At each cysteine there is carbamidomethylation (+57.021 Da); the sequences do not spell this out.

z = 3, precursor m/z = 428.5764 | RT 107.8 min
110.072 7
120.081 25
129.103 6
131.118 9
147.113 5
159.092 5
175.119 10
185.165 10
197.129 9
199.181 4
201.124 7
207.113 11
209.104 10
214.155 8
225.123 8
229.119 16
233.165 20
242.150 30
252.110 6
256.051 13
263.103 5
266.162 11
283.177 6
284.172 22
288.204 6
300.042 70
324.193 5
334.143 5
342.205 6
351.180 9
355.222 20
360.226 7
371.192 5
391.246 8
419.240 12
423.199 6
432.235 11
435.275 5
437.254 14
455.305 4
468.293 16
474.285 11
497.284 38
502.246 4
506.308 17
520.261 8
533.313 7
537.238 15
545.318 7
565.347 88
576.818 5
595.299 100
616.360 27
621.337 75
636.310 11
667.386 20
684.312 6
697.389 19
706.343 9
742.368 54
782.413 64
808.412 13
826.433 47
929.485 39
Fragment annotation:
147.11,y1
360.23,y3
497.28,y4
667.39,y6
782.41,y7
929.49,y8
242.15,b2
129.10,y1-H2O
576.82,y10-H2O^2
225.12,b2-NH3
214.16,a2
334.14,int(FDA)
351.18,int(VHN)
423.20,int(DAVH)
110.07,immonium H
120.08,immonium F
Peptide matches:
1. LQLFDAVHNVK (99%)
Modifications: none
Molecular formula: C59H94N16O16
Calculated mass: 1282.7034 Da
Error: +3.1 ppm
Bonds covered: 7 of 10
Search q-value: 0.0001
Protein match: Ribonucleoside-diphosphate reductase small subunit (BN1205_036750, B6KVW8)
Order taken from the database: L1-Q2, A6-V7, N9-V10

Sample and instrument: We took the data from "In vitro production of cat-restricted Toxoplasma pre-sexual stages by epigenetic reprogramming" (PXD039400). The study's record names Homo sapiens and Toxoplasma gondii RH. Sample details: strain: RH AP2XII-1 mAID / AP2XI-2 mAID; material: infected human foreskin fibroblast cells; genotype: AP2XII-1 and AP2XI-2 conditional double knockdown (auxin-inducible degron); treatment: indole-3-acetic acid (AP2 depletion); time: 48 h; medium: DMEM with 10% fetal bovine serum. The protein sample was treated with trypsin for digestion. Which instrument? Q Exactive HF.